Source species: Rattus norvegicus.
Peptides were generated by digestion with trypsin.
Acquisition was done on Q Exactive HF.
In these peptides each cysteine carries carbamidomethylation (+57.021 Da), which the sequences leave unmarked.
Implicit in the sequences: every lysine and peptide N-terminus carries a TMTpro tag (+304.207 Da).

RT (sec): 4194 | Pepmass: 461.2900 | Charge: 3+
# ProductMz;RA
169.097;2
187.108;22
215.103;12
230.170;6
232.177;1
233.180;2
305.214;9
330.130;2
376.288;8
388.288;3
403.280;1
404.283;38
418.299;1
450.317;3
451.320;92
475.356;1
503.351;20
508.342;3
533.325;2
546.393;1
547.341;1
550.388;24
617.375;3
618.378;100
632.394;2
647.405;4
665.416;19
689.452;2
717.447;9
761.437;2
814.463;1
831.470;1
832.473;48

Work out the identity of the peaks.
187.108 (VD-CO internal); 215.103 (VD internal); 305.214 (cleaved tag); 330.130 (DVD internal); 376.288 (a1); 404.283 (b1); 451.320 (y1); 475.356 (a2); 503.351 (b2); 550.388 (y2); 618.378 (b3); 647.405 (y3-H2O); 665.416 (y3); 689.452 (a4); 717.447 (b4); 814.463 (b5-H2O); 832.473 (b5)

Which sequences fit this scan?
1. VVDVDVK (0.99)

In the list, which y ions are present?
y1, y2 and y3.

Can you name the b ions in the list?
b1, b2, b3, b4 and b5.

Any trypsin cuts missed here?
Missed cleavages: none.

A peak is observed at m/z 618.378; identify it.
The annotation at m/z 618.378 is b3, which stands for the first 3 residues (VVD), charge 1+.